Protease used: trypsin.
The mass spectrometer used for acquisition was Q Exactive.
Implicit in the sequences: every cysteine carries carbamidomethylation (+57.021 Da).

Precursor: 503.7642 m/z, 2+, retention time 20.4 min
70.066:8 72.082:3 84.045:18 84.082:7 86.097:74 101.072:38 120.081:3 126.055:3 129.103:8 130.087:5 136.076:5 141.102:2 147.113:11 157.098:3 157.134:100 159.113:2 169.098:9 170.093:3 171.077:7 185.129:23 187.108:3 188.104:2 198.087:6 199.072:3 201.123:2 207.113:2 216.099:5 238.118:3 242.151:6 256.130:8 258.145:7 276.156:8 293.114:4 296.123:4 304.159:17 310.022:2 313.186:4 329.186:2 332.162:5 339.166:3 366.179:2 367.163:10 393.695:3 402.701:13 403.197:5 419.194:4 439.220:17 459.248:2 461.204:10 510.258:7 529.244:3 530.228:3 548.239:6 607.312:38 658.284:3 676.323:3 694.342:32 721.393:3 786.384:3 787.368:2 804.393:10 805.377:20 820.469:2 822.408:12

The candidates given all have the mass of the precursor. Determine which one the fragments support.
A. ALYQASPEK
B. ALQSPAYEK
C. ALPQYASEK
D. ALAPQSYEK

ALQSPAYEK, labeled B.

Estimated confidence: 99%
Ions assigned: 70.07: immonium P, 84.05: immonium E-H2O, 84.08: immonium K-NH3, 86.10: immonium L/I, 101.07: immonium Q, 129.10: y1-H2O, 130.09: y1-NH3, 136.08: immonium Y, 141.10: int PA-CO, 147.11: y1, 157.13: a2, 169.10: int PA, 185.13: b2, 188.10: int QS-CO, 198.09: int QS-H2O, 216.10: int QS, 238.12: int SPA-H2O, 242.15: int LQ, 256.13: int SPA, 258.15: y2-H2O, 276.16: y2, 293.11: int YE, 304.16: y5++, 313.19: b3, 332.16: int PAY, 339.17: y6-NH3++, 402.70: y7-H2O++, 419.19: int SPAY, 439.22: y3, 461.20: int PAYE, 510.26: y4, 607.31: y5, 694.34: y6, 804.39: y7-H2O, 805.38: y7-NH3, 822.41: y7